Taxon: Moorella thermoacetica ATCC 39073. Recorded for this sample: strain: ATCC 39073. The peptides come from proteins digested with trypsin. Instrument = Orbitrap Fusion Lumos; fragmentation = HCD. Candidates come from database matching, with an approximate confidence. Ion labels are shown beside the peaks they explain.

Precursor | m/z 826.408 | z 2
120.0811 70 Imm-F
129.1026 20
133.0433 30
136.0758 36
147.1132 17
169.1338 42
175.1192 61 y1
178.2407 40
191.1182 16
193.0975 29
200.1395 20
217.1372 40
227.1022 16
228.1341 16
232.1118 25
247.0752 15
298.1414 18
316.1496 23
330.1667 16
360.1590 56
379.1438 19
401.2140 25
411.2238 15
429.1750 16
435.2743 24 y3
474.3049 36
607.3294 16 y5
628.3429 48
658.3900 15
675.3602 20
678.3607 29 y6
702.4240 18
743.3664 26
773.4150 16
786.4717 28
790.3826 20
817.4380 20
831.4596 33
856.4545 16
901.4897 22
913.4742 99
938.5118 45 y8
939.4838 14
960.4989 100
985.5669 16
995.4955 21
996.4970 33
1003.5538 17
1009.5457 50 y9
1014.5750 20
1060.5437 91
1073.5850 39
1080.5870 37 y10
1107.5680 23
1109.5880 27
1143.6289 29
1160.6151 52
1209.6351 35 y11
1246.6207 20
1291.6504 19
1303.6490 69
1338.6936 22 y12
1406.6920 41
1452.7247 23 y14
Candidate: AGAGGEEAALFAGDLFR
Probability correct: 99%
Mods: none | Share of listed intensity explained: 20% | Bonds covered: 10 of 16 | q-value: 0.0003 | Order not fixed by the main ion series: A1-A3, L10-F11, G13-D14, L15-F16
Probable co-eluting peptide: FAC(cam)VDGPEFDGHEIDWQLALR (3+, m/z 825.72): b3 at 379.14; y6 at 786.47; y7 at 901.49; y8 at 1014.58; y9 at 1143.63